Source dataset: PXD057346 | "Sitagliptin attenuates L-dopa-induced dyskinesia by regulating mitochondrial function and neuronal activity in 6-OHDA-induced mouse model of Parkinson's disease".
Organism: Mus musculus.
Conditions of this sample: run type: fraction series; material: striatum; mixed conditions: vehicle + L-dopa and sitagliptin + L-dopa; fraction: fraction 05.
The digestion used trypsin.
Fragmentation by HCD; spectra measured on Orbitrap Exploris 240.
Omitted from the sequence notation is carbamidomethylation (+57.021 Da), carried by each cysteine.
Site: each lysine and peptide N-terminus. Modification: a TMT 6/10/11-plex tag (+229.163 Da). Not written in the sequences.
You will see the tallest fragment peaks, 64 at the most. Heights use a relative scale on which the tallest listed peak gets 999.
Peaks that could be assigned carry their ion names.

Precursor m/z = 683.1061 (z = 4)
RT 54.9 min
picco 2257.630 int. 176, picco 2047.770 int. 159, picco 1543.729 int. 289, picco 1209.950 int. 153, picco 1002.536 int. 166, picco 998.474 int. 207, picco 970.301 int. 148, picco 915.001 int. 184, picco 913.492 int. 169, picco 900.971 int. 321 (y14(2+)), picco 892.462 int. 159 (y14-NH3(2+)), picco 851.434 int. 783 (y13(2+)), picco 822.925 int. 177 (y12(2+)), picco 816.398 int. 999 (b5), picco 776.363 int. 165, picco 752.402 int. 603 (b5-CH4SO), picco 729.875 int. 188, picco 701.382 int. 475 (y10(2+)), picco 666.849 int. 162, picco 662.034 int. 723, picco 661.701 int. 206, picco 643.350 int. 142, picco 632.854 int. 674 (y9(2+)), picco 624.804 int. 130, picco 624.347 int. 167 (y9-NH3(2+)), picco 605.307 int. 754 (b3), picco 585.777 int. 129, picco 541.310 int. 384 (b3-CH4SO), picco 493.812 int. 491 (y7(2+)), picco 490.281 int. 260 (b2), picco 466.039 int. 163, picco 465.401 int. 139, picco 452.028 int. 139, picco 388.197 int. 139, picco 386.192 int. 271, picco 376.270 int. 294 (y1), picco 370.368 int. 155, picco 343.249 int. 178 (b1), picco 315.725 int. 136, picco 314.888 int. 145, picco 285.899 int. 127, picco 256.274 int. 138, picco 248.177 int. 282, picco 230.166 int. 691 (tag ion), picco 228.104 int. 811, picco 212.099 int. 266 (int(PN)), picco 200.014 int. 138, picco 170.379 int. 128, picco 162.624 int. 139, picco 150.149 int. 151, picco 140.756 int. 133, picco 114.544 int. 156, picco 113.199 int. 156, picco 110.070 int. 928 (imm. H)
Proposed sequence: IM(ox)DPNIVGNEHYDVARGVQK
Assignment confidence: very strong
Modified residues: oxidation on M2; Formula: C113[13C]8H195N31[15N]2O36S; Theoretical neutral mass: 2728.4372 Da; Backbone bonds with an ion: 11 of 19; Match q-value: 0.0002; From protein: ATP synthase F(1) complex catalytic subunit beta, mitochondrial (Atp5f1b, P56480)